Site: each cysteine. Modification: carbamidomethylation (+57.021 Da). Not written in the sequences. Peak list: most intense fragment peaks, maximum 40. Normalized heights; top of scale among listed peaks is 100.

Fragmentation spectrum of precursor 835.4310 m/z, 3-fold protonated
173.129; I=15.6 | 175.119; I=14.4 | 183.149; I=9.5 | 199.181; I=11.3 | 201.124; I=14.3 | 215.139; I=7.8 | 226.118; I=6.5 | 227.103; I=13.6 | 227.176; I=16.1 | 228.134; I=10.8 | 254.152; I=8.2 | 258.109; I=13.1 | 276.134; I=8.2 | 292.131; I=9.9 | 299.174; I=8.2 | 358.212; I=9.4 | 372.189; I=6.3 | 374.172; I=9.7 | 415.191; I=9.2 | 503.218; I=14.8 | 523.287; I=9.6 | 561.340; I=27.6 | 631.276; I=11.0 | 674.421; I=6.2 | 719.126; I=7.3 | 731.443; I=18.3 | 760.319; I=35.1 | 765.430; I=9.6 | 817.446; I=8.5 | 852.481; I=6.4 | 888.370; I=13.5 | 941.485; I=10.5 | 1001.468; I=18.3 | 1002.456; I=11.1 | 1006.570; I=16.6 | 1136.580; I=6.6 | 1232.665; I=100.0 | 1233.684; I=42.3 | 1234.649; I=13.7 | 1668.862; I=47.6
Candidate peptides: {"(pyro)-QDIYQEQLSAIPEFQGLGPLFK": "90%"}
PTMs: cyclisation to pyroglutamate on the N-terminus
Theoretical neutral mass: 2503.2635 Da
Matched intensity: 57%
Cleavages seen: 10 of 21
Protein match: Coatomer subunit gamma-2 (copg2, Q9PUE4)
Observed mass: 2503.271 Da
Peak identities: 173.129 is LS-CO internal | 201.124 is LS internal | 227.103 is PE internal | 228.134 is GLG internal | 258.109 is QE internal | 276.134 is FQ internal | 292.131 is YQ internal | 358.212 is PLF internal | 374.172 is PEF internal | 503.218 is b4 | 561.340 is y5 | 631.276 is b5 | 674.421 is y6 | 731.443 is y7 | 760.319 is b6 | 888.370 is b7 | 1001.468 is b8 | 1006.570 is y9 | 1232.665 is y11

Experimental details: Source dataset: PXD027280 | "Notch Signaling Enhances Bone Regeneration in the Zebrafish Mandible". Organism of origin: Danio rerio. Sample conditions: material: regenerating mandible tissue. Digestion protease: trypsin. For these measurements the instrument was Q Exactive HF. Processing: isotope clusters collapsed and converted to charge 1; other peaks left as measured.